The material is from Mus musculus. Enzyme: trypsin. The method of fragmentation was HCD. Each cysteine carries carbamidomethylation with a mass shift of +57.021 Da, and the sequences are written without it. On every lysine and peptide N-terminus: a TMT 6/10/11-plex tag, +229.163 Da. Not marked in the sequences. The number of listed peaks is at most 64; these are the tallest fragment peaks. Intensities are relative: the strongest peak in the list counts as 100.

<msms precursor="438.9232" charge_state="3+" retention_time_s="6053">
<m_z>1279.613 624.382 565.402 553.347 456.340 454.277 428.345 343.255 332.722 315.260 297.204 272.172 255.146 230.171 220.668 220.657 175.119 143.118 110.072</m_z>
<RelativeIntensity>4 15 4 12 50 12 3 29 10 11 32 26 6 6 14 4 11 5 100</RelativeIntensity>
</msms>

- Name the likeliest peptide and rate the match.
  LLHAVLS[Phospho]PR
Reliability: 99%
Runners-up: -

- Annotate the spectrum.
  175.119 y1; 272.172 y2; 343.255 b1; 456.340 b2; 297.204 b3++; 332.722 b4++; 255.146 y2-NH3; 454.277 y4-H3PO4; 553.347 y5-H3PO4; 624.382 y6-H3PO4; 315.260 a1; 428.345 a2; 565.402 a3; 110.072 Imm-H; 230.171 intact tag

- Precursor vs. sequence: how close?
  By calculation the m/z is 438.9214, which means an error of +4.1 ppm.

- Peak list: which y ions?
  y1 and y2.